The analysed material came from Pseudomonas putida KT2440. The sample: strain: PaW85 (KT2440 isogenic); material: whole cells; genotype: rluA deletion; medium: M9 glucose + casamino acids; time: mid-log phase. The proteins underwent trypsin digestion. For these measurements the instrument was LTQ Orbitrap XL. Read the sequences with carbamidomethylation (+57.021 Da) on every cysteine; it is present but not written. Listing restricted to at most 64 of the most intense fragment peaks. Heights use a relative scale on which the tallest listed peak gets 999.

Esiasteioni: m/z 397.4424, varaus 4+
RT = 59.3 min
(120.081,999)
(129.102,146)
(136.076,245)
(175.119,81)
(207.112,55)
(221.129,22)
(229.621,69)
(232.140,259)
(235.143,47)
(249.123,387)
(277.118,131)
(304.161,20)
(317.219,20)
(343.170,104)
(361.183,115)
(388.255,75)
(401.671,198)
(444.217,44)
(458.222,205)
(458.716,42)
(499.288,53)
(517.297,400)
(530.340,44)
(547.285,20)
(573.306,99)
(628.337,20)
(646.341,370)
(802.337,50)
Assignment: KYEDHEIVDPEGR
P(correct): 0.99
Elemental formula: C68H103N19O25; Intensity explained: 26%; Cleavages seen: 5 of 12; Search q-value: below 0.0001
Annotated peaks:
ion	m/z
Y immonium	136.076
y1+	175.119
y4++	229.621
y2+	232.140
y3-H2O+	343.170
y3+	361.183
b6++	401.671
b6+	802.337